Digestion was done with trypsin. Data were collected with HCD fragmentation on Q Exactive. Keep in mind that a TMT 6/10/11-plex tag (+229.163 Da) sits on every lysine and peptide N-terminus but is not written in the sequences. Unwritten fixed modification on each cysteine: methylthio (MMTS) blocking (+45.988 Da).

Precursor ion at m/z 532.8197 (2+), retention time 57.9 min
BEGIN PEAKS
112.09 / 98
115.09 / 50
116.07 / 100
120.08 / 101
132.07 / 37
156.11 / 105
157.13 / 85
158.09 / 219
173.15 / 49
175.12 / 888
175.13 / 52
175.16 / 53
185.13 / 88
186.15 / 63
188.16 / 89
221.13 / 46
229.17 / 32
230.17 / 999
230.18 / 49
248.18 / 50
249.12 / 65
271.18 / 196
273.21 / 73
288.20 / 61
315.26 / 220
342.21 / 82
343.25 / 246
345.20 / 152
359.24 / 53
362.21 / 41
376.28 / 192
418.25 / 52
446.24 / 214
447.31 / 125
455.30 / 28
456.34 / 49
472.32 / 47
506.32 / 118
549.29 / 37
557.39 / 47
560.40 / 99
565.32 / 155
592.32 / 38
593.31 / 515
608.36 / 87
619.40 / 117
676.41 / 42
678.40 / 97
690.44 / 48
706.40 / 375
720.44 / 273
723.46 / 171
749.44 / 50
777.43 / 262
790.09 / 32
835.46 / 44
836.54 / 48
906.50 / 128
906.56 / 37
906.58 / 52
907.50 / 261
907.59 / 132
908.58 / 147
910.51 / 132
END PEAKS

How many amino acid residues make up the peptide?
The peptide is 7 residues long.

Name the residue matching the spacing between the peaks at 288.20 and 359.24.
gap=71.04; residue=alanine (A); residue mass=71.04

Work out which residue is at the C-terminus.
Arginine, symbol R.

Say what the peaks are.
112.09 Imm-R-NH3; 120.08 Imm-F; 157.13 internal IA-CO; 158.09 y1-NH3; 175.12 y1; 185.13 internal IA; 221.13 internal TF-CO; 230.17 cleaved tag; 249.12 internal TF; 271.18 y2-NH3; 288.20 y2; 342.21 y3-NH3; 345.20 b1; 359.24 y3; 362.21 internal TFI; 418.25 a2; 446.24 b2; 455.30 y4-NH3; 472.32 y4; 565.32 a3; 593.31 b3; 619.40 y5; 678.40 a4; 706.40 b4; 720.44 y6; 749.44 a5; 777.43 b5

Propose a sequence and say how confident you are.
#1 DTFIALR, probability 99%